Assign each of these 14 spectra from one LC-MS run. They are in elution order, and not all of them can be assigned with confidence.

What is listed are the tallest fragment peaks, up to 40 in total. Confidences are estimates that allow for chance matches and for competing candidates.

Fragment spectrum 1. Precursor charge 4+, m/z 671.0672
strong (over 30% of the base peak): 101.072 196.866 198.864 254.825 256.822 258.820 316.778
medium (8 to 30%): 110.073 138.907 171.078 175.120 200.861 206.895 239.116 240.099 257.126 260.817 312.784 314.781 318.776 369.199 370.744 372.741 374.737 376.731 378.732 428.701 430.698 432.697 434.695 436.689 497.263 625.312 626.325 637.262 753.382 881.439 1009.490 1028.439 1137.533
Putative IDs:
#1 QSSTFHQQQQQSQQQQQQQGHR as its M+1 isotope	probable
Assigned peaks: 101.072 a1, 110.073 imm. H, 175.120 y1, 369.199 y3, 497.263 y4, 625.312 y5, 753.382 y6, 881.439 y7, 1009.490 y8, 1137.533 y9

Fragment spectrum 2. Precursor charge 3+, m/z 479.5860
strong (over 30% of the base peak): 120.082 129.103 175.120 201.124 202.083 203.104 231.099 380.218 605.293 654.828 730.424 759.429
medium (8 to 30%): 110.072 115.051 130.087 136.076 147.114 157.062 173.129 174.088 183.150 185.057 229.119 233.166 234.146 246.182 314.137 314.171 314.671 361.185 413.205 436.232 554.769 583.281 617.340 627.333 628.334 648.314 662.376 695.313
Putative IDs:
#1 KVTAIVESPEGER plus a sodium ion in place of a proton (+21.982 Da), site not determined	uncertain
#2 TETGRTVSNESKK	outside chance
Another sequence also explains some of the peaks.
Assigned peaks for the leading candidate: 175.120 y1, 314.137 internal SPE, 361.185 y3, 554.769 y10++, 605.293 y11++, 654.828 y12++

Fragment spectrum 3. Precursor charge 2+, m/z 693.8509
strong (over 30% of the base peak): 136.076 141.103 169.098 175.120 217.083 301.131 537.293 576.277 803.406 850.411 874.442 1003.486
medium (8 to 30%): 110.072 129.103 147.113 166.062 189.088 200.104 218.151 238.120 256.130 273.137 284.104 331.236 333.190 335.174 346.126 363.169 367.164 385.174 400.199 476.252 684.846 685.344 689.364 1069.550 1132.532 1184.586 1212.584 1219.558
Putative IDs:
#1 YHVTVIDAPGHR + a sodium ion in place of a proton (+21.982 Da) (site open)	outside chance
Assigned peaks: 110.072 imm. H, 136.076 imm. Y, 141.103 internal AP-CO, 169.098 internal AP, 175.120 y1, 273.137 a2, 301.131 b2, 400.199 b3, 537.293 y5, 684.846 parent-H2O++, 685.344 parent-NH3++, 850.411 b7, 1069.550 y10-NH3, 1184.586 a11, 1212.584 b11

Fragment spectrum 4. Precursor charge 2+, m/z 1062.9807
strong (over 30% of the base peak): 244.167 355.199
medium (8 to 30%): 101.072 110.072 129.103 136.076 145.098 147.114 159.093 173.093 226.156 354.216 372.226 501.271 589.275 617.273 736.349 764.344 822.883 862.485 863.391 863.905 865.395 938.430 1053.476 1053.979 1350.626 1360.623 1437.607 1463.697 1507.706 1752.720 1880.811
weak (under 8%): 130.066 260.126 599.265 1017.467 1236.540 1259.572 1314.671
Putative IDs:
#1 TASYGHFTNQENSWEQPK as its M+1 isotope	secure
Assigned peaks: 101.072 imm. Q, 110.072 imm. H, 129.103 y1-H2O, 136.076 imm. Y, 145.098 a2, 147.114 y1, 159.093 imm. W, 173.093 b2, 226.156 y2-H2O, 244.167 y2, 260.126 b3, 354.216 y3-H2O, 355.199 y3-NH3, 372.226 y3, 501.271 y4, 589.275 a6, 599.265 b6-H2O, 617.273 b6, 736.349 a7, 764.344 b7, 822.883 y13++, 865.395 b8, 1017.467 y8, 1053.476 parent-H2O++, 1053.979 parent-NH3++, 1236.540 b11, 1259.572 y10, 1360.623 y11, 1437.607 b13, 1507.706 y12, 1752.720 b15, 1880.811 b16

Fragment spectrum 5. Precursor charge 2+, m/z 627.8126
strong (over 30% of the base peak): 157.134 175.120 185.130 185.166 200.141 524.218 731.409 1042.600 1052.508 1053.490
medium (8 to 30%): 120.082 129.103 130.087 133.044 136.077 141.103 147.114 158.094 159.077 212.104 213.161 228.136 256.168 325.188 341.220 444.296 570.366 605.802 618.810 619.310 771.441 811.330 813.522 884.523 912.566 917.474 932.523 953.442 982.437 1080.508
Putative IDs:
#1 AIAMDGTEGLVR with a sodium ion in place of a proton (+21.982 Da) (unlocalised)	uncertain
Assigned peaks: 157.134 a2, 158.094 y1-NH3, 175.120 y1, 185.130 b2, 256.168 b3, 444.296 y4, 524.218 b5, 618.810 parent-H2O++, 619.310 parent-H2O++ isotope, 731.409 y7, 811.330 b8, 982.437 y9-NH3, 1052.508 a11, 1080.508 b11

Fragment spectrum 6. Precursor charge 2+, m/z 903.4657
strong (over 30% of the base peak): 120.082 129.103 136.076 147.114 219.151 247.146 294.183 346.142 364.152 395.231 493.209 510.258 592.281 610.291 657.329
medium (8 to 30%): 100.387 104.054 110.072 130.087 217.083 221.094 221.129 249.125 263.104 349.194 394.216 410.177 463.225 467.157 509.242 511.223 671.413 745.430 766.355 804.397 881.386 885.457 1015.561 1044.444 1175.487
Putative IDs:
#1 LDEGEFVNGVGGGGIGTVK as its M+1 isotope	uncertain
Assigned peaks: 120.082 imm. F, 129.103 y1-H2O, 130.087 y1-NH3, 147.114 y1, 745.430 y9, 1015.561 y12

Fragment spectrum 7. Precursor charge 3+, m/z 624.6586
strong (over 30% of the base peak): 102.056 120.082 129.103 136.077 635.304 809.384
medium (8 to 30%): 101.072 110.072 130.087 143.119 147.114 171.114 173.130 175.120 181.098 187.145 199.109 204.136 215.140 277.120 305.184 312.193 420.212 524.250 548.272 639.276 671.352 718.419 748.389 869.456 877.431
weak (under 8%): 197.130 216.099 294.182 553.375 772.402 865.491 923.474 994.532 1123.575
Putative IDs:
#1 KLLEAYFEEISQDTGK as its M+1 isotope	secure
Assigned peaks: 101.072 imm. Q, 102.056 imm. E, 120.082 imm. F, 129.103 y1-H2O, 130.087 y1-NH3, 136.077 imm. Y, 147.114 y1, 204.136 y2, 216.099 internal SQ, 277.120 internal FE, 305.184 y3, 420.212 y4, 548.272 y5, 635.304 y6, 718.419 b6, 748.389 y7, 865.491 b7, 877.431 y8, 994.532 b8, 1123.575 b9

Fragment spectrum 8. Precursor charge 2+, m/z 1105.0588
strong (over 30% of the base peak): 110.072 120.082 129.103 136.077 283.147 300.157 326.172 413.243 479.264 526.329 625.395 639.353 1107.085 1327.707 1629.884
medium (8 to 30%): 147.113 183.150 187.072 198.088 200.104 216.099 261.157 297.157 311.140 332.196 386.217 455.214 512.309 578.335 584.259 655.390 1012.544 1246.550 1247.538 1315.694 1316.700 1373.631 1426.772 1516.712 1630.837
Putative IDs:
#1 AQPIDEEVSLDIEN[+0.9840]GVINPR	favoured
Assigned peaks: 200.104 b2, 297.157 b3, 386.217 y3, 655.390 y6, 1012.544 y9, 1327.707 y12, 1426.772 y13

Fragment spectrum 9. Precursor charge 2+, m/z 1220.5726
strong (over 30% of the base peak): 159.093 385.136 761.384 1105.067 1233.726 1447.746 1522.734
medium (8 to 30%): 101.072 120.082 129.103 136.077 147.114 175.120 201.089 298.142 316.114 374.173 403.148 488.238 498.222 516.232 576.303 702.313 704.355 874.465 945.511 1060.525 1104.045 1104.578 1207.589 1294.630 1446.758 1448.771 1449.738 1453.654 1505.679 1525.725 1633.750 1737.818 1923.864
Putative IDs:
#1 AEDSIWSQPMSFDALGQSNEVK as its M+1 isotope	secure
Assigned peaks: 101.072 imm. Q, 120.082 imm. F, 129.103 y1-H2O, 147.114 y1, 159.093 imm. W, 201.089 b2, 316.114 b3, 385.136 b4-H2O, 403.148 b4, 488.238 a5, 498.222 b5-H2O, 516.232 b5, 576.303 y5, 702.313 b6, 704.355 y6, 761.384 y7, 874.465 y8, 945.511 y9, 1060.525 y10, 1207.589 y11, 1294.630 y12, 1505.679 y14-NH3, 1522.734 y14, 1633.750 y15-NH3, 1737.818 y16, 1923.864 y17

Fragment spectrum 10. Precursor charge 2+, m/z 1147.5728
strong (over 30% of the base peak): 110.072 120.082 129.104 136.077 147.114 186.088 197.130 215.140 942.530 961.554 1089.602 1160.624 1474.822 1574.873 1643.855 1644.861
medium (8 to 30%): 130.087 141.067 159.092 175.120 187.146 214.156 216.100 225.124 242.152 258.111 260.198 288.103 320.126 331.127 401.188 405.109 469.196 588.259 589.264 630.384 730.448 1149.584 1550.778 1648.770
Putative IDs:
#1 SQDC[+57.0215]EVGDGTTSVTIIAGELLK as its M+1 isotope	probable
Assigned peaks: 129.104 y1-H2O, 130.087 y1-NH3, 147.114 y1, 216.100 b2, 260.198 y2, 331.127 b3, 630.384 y6, 1574.873 y16

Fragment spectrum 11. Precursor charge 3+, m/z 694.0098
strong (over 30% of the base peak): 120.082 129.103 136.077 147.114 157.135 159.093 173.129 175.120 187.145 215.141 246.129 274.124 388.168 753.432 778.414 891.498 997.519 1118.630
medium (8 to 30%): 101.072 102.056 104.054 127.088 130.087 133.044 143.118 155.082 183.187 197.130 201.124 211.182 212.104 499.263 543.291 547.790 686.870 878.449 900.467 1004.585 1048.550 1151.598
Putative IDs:
#1 AIDLNKEVYDFLSTAC[+57.0215]AK with a sodium ion in place of a proton (+21.982 Da); the site is not settled	outside chance
Assigned peaks: 120.082 imm. F, 129.103 y1-H2O, 130.087 y1-NH3, 133.044 imm. C(cam), 136.077 imm. Y, 147.114 y1, 157.135 a2, 201.124 y2-NH3

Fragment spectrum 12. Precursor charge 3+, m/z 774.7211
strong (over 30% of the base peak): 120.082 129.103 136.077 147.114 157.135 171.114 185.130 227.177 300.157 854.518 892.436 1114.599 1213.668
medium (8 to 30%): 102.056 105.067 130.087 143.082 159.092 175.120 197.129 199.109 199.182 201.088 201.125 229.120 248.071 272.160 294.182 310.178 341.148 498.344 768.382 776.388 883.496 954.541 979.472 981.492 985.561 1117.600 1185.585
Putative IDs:
#1 AAVPDQWLAYNLSPSFNWNK as its M+1 isotope	probable
Assigned peaks: 120.082 imm. F, 129.103 y1-H2O, 130.087 y1-NH3, 136.077 imm. Y, 143.082 b2, 147.114 y1, 159.092 imm. W, 341.148 internal PDQ, 768.382 b7, 892.436 y7, 979.472 y8

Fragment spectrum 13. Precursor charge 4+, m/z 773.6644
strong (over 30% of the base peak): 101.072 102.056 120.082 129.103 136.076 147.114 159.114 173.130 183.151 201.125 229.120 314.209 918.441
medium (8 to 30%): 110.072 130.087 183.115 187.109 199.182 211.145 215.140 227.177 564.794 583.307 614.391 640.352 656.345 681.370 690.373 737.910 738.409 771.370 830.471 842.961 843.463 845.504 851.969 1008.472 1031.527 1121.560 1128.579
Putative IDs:
#1 EVLPTNVKPLHYDLTIEPIFDNFTFK as its M+1 isotope	probable
Assigned peaks: 102.056 a1, 110.072 imm. H, 120.082 imm. F, 129.103 y1-H2O, 130.087 y1-NH3, 136.076 imm. Y, 147.114 y1, 183.151 internal LP-CO, 201.125 a2, 211.145 internal LP, 215.140 internal LT, 229.120 b2, 314.209 a3, 564.794 y9++, 656.345 y5, 771.370 y6, 851.969 b15-H2O++, 918.441 y7, 1031.527 y8, 1128.579 y9

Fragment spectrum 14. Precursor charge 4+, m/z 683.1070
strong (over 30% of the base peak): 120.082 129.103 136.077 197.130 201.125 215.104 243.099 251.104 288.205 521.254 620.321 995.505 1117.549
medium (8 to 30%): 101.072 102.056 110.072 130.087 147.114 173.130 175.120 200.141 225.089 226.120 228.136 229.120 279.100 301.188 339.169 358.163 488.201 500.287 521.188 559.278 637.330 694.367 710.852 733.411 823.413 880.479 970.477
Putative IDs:
#1 QLNIDDVDSIIKDFHADMSTPLLK as its M+1 isotope	uncertain
Assigned peaks: 101.072 a1, 110.072 imm. H, 120.082 imm. F, 129.103 y1-H2O, 130.087 y1-NH3, 147.114 y1, 339.169 b3-NH3, 970.477 b17++

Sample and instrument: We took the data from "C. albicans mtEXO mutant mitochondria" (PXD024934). The sample is from Candida albicans. Sample details: material: isolated mitochondria; extract: FASP trypsin digest. The protease here was trypsin. The instrument in this experiment was LTQ Orbitrap Elite; ions were fragmented by HCD.